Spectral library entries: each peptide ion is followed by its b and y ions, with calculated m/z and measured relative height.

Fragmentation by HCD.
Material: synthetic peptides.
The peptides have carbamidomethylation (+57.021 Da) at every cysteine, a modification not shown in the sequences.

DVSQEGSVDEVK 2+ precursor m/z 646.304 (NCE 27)
(147.113,17) <y1>
(215.103,53) <b2>
(246.181,13) <y2>
(302.135,12) <b3>
(375.224,7) <y3>
(430.193,5) <b4>
(490.251,14) <y4>
(495.741,10) <y9 2+>
(539.257,40) <y10 2+>
(559.236,14) <b5>
(588.791,4) <y11 2+>
(589.319,8) <y5>
(676.351,17) <y6>
(703.289,4) <b7>
(733.373,84) <y7>
(862.415,100) <y8>
(990.474,17) <y9>
(1077.506,70) <y10>

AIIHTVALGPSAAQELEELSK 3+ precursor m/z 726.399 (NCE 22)
(147.113,20) <y1>
(185.128,9) <b2>
(234.145,51) <y2>
(347.229,21) <y3>
(438.769,14) <b9 2+>
(476.271,30) <y4>
(487.295,13) <b10 2+>
(488.253,27) <y8 2+>
(523.772,19) <y9 2+>
(530.811,32) <b11 2+>
(559.290,10) <y10 2+>
(566.330,44) <b12 2+>
(601.848,62) <b13 2+>
(605.314,44) <y5>
(635.388,14) <b6>
(651.333,100) <y12 2+>
(665.878,20) <b14 2+>
(679.844,68) <y13 2+>
(706.425,34) <b7>
(718.398,61) <y6>
(730.399,60) <b15 2+>
(736.386,13) <y14 2+>
(771.904,4) <y15 2+>
(786.941,20) <b16 2+>
(819.509,75) <b8>
(847.441,69) <y7>
(851.462,12) <b17 2+>
(876.530,75) <b9>
(915.983,19) <b18 2+>
(940.492,9) <y18 2+>
(972.525,22) <b19 2+>
(975.499,85) <y8>
(1046.536,54) <y9>
(1060.615,8) <b11>
(1117.573,17) <y10>
(1131.652,10) <b12>
(1202.689,13) <b13>
(1204.606,11) <y11>

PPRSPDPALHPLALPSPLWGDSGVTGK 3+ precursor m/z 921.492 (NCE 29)
(147.113,4) <y1>
(204.134,7) <y2>
(305.182,15) <y3>
(351.214,2) <b3>
(404.250,2) <y4>
(409.711,5) <b8 2+>
(438.246,2) <b4>
(461.272,3) <y5>
(466.253,8) <b9 2+>
(534.783,69) <b10 2+>
(548.304,15) <y6>
(558.788,5) <y11 2+>
(583.309,11) <b11 2+>
(639.851,28) <b12 2+>
(650.326,71) <b6>
(650.830,8) <y13 2+>
(663.331,2) <y7>
(675.370,74) <b13 2+>
(707.372,3) <y14 2+>
(720.352,12) <y8>
(731.912,100) <b14 2+>
(742.891,1) <y15 2+>
(780.438,3) <b15 2+>
(818.416,5) <b8>
(823.954,10) <b16 2+>
(847.959,16) <y17 2+>
(872.481,1) <b17 2+>
(906.432,8) <y9>
(916.489,11) <y18 2+>
(929.023,10) <b18 2+>
(931.500,33) <b9>
(1019.516,1) <y10>
(1022.062,4) <b19 2+>
(1057.076,26) <y21 2+>
(1068.558,30) <b10>
(1108.087,6) <b21 2+>
(1116.568,15) <y11>
(1180.113,4) <b23 2+>
(1203.600,5) <y12>
(1206.632,1) <y24 2+>
(1229.647,5) <b24 2+>
(1280.171,1) <b25 2+>
(1300.653,66) <y13>
(1308.682,2) <b26 2+>
(1349.732,1) <b13>
(1413.737,10) <y14>
(1462.817,5) <b14>
(1484.774,7) <y15>
(1597.858,3) <y16>
(1694.911,15) <y17>

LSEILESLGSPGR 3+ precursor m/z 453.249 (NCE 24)
(175.119,23) <y1>
(201.123,59) <b2>
(330.166,61) <b3>
(416.225,11) <y4>
(443.250,53) <b4>
(473.247,100) <y5>
(556.334,19) <b5>
(586.331,27) <y6>
(673.363,46) <y7>
(685.377,23) <b6>
(772.409,20) <b7>
(802.405,30) <y8>
(915.489,12) <y9>

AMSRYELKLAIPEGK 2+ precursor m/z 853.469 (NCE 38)
(147.113,12) <y1>
(204.134,68) <y2>
(333.177,16) <y3>
(430.230,100) <y4>
(490.255,4) <b8 2+>
(543.314,6) <y5>
(546.797,7) <b9 2+>
(582.316,6) <b10 2+>
(738.324,13) <b6>
(851.408,12) <b7>
(979.503,7) <b8>
(1092.587,4) <b9>
(1163.624,10) <b10>
(1276.708,8) <b11>

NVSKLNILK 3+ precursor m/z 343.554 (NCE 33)
(147.113,100) <y1>
(187.144,3) <y3 2+>
(214.119,7) <b2>
(244.166,2) <y4 2+>
(260.197,93) <y2>
(364.755,13) <y6 2+>
(373.281,22) <y3>
(408.271,30) <y7 2+>
(487.324,27) <y4>
(542.330,2) <b5>
(600.408,73) <y5>
(728.503,4) <y6>
(815.535,4) <y7>

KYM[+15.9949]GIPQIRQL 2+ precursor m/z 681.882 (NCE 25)
(260.160,1) <y2>
(292.166,7) <b2>
(416.262,7) <y3>
(439.201,5) <b3>
(496.222,2) <b4>
(529.346,2) <y4>
(536.303,1) <y9 2+>
(552.305,6) <b9 2+>
(609.307,41) <b5>
(616.334,9) <b10 2+>
(617.834,11) <y10 2+>
(657.404,2) <y5>
(754.457,100) <y6>
(834.418,2) <b7>
(867.541,3) <y7>
(924.562,18) <y8>
(947.502,4) <b8>
(1071.598,15) <y9>
(1234.661,15) <y10>

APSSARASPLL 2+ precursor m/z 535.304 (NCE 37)
(132.102,24) <y1>
(169.097,26) <b2>
(245.186,5) <y2>
(256.129,5) <b3>
(285.653,3) <b6 2+>
(321.172,1) <b7 2+>
(342.239,15) <y3>
(343.161,2) <b4>
(364.688,21) <b8 2+>
(413.214,14) <b9 2+>
(414.198,1) <b5>
(429.271,2) <y4>
(469.756,2) <b10 2+>
(499.785,16) <y10 2+>
(570.299,9) <b6>
(641.337,5) <b7>
(656.409,4) <y6>
(727.446,10) <y7>
(728.369,46) <b8>
(814.478,29) <y8>
(825.421,1) <b9>
(901.510,100) <y9>
(938.505,18) <b10>
(998.563,12) <y10>

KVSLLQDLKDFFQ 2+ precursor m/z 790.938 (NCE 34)
(147.076,100) <y1>
(228.171,27) <b2>
(294.145,86) <y2>
(315.203,18) <b3>
(428.287,22) <b4>
(441.213,5) <y3>
(541.371,27) <b5>
(556.240,2) <y4>
(570.835,27) <b10 2+>
(644.369,27) <b11 2+>
(669.429,15) <b6>
(684.335,36) <y5>
(717.903,10) <b12 2+>
(784.456,30) <b7>
(797.419,24) <y6>
(897.540,26) <b8>
(912.446,19) <y7>
(1025.635,10) <b9>
(1040.505,15) <y8>
(1140.662,13) <b10>
(1153.589,16) <y9>
(1266.673,5) <y10>
(1287.731,15) <b11>
(1353.705,17) <y11>
(1434.799,6) <b12>
(1452.773,3) <y12>

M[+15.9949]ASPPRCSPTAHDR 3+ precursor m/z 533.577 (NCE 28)
(175.119,8) <y1>
(219.080,32) <b2>
(306.112,9) <b3>
(348.675,3) <y6 2+>
(498.242,6) <y4>
(598.783,4) <y10 2+>
(599.290,3) <y5>
(647.309,100) <y11 2+>
(690.826,68) <y12 2+>
(696.342,6) <y6>
(712.806,3) <b13 2+>
(726.344,20) <y13 2+>

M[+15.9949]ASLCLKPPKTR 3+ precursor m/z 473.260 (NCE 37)
(175.119,16) <y1>
(219.080,8) <b2>
(251.161,5) <y4 2+>
(276.167,4) <y2>
(299.687,27) <y5 2+>
(306.112,1) <b3>
(363.735,2) <y6 2+>
(404.262,4) <y3>
(419.196,1) <b4>
(500.292,9) <y8 2+>
(501.314,40) <y4>
(556.834,3) <y9 2+>
(598.367,100) <y5>
(600.350,6) <y10 2+>
(635.869,2) <y11 2+>
(726.462,13) <y6>
(839.546,7) <y7>
(999.577,4) <y8>
(1112.661,1) <y9>

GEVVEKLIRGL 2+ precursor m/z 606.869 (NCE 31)
(132.102,1) <y1>
(187.071,39) <b2>
(286.140,61) <b3>
(345.224,13) <y3>
(350.247,6) <y6 2+>
(385.208,13) <b4>
(414.769,5) <y7 2+>
(458.309,23) <y4>
(464.303,27) <y8 2+>
(512.811,16) <b9 2+>
(513.837,43) <y9 2+>
(514.251,6) <b5>
(541.322,4) <b10 2+>
(571.393,46) <y5>
(578.358,5) <y10 2+>
(699.488,60) <y6>
(755.430,6) <b7>
(828.530,100) <y7>
(927.599,63) <y8>
(1026.667,16) <y9>